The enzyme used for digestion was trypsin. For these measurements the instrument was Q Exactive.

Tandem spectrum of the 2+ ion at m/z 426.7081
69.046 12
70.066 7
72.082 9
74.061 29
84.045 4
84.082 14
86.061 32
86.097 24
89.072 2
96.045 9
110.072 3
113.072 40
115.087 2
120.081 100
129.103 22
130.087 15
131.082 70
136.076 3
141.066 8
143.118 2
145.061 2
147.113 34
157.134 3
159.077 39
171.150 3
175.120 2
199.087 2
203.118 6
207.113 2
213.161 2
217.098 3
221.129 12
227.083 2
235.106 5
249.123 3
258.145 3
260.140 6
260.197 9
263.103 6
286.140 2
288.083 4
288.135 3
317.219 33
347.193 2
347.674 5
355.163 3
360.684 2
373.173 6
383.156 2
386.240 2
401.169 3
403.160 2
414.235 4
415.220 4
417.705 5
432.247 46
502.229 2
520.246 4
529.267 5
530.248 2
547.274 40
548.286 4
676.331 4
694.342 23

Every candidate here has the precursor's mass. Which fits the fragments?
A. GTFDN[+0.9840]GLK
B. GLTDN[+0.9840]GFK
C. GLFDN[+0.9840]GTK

Pick A, GTFDN[+0.9840]GLK. Number of matched b and y ions: 8 for A, 1 for B and 1 for C.

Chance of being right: 99%
Ion assignments: 120.081 [imm(F)] | 131.082 [a2] | 432.247 [y4] | 547.274 [y5] | 159.077 [b2] | 147.113 [y1] | 317.219 [y3] | 74.061 [imm(T)] | 86.097 [imm(L/I)] | 694.342 [y6] | 129.103 [y1-H2O] | 130.087 [y1-NH3] | 84.082 [imm(K-NH3)] | 221.129 [internal TF-CO] | 260.197 [y2] | 141.066 [b2-H2O] | 263.103 [internal FD] | 417.705 [precursor-H2O 2+] | 529.267 [y5-H2O] | 347.674 [y6 2+] | 235.106 [internal FD-CO] | 414.235 [y4-H2O] | 288.083 [internal DN[+0.9840]G] | 676.331 [y6-H2O] | 415.220 [y4-NH3] | 288.135 [b3-H2O] | 401.169 [internal DN[+0.9840]GL] | 249.123 [internal TF] | 530.248 [y5-NH3] | 403.160 [b4-H2O] | 286.140 [internal N[+0.9840]GL]